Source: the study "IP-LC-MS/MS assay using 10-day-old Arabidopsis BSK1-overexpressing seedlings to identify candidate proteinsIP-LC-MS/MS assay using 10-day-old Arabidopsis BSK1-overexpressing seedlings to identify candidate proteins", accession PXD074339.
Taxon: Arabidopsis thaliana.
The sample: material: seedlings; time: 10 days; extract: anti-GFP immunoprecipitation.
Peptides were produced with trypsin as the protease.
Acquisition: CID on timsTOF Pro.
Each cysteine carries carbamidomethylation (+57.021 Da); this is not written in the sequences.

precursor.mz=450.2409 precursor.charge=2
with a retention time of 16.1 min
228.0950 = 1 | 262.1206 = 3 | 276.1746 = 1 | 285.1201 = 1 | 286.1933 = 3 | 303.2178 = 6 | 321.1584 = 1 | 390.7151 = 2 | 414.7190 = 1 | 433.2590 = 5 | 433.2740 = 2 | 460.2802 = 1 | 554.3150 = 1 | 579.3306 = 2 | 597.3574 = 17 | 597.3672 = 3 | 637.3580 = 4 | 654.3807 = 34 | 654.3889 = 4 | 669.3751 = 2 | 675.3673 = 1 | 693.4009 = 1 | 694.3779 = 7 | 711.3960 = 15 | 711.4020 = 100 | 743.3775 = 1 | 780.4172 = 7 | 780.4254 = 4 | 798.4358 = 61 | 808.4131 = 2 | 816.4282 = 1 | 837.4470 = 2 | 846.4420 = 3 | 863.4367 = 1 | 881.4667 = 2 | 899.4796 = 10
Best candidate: TSGGFFKR
Confidence in the match: secure, 99%
Chemical formula: C41H62N12O11
Backbone bonds with an ion: 5 of 7
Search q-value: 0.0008
Neutral mass: 898.467 Da
Ion assignments: 262.1206: int(GGF), 276.1746: int(FK), 285.1201: b4-H2O, 286.1933: y2-NH3, 303.2178: y2, 390.7151: y7-H2O 2+, 433.2590: y3-NH3, 597.3574: y4, 637.3580: y5-NH3, 654.3807: y5, 694.3779: y6-NH3, 711.3960: y6, 780.4254: y7-H2O, 798.4358: y7, 899.4796: precursor